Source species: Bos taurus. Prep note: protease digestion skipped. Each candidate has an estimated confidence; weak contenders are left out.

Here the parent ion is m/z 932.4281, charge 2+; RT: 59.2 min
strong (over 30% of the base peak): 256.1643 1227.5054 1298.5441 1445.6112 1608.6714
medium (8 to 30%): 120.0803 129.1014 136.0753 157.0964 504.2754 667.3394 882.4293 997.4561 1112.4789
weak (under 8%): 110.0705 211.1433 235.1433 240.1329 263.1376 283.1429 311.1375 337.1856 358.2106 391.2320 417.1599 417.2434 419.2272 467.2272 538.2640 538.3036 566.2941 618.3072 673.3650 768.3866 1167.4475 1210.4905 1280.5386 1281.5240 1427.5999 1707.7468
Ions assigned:
y11 1298.5441
y12 1445.6112
y13 1608.6714
y10 1227.5054
b3 256.1643
y9 1112.4789
a2 129.1014
y7 882.4293
y8 997.4561
y4 504.2754
b2 157.0964
immonium F 120.0803
y5 667.3394
immonium Y 136.0753
y6 768.3866
y14 1707.7468
int YF-CO 283.1429
int VY 263.1376
int VY-CO 235.1433
b4 419.2272
int YF 311.1375
b5 566.2941
y3 417.2434
a5 538.3036
y11-NH3 1281.5240
a4 391.2320
y11-H2O 1280.5386
y10-NH3 1210.4905
y12-H2O 1427.5999
ID: GVVYFADDDNTYSREL, 99%
Molecular formula: C82H118N20O30
Explained intensity: 92%
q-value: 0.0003
From protein: Galactosylgalactosylxylosylprotein 3-beta-glucuronosyltransferase (B3GAT3, A0A3Q1LG25)
Position in protein: 218-233
Species: Bos taurus
Measured neutral mass: 1862.842 Da